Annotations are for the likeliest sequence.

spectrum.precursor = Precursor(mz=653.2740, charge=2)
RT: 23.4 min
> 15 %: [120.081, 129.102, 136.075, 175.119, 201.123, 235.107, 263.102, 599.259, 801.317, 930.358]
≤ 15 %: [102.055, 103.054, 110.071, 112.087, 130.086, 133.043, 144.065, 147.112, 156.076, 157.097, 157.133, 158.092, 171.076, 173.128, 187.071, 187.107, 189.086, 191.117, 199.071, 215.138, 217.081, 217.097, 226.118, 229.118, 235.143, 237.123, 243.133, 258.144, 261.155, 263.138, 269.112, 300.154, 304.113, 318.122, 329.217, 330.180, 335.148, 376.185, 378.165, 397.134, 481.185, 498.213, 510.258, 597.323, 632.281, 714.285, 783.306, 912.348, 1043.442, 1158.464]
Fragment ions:
102.055: immonium E
112.087: immonium R-NH3
120.081: immonium F
133.043: immonium C(cam)
136.075: immonium Y
158.092: y1-NH3
175.119: y1
189.086: int. ES-CO
199.071: int. ES-H2O
201.123: int. DL-CO
215.138: int. LE-CO
217.081: int. ES
229.118: int. DL
235.107: a2
243.133: int. LE
263.102: b2
304.113: int. SDT
318.122: y2-NH3
335.148: y2
376.185: b3
481.185: y3-NH3
498.213: y3
599.259: y4
714.285: y5
783.306: y6-H2O
801.317: y6
912.348: y7-H2O
930.358: y7
1043.442: y8
1158.464: y9
Potential peptides:
  FDLESDTYC(+57.02)R (very strong, 99%)
Theoretical neutral mass: 1304.5343 Da | Precursor error: -0.7 ppm | Explained intensity: 77% | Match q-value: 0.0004 | Taxon: Equus caballus

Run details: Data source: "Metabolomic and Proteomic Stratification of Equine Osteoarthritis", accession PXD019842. The sample originates from Equus caballus. Enzyme: trypsin. These spectra were measured on Q Exactive.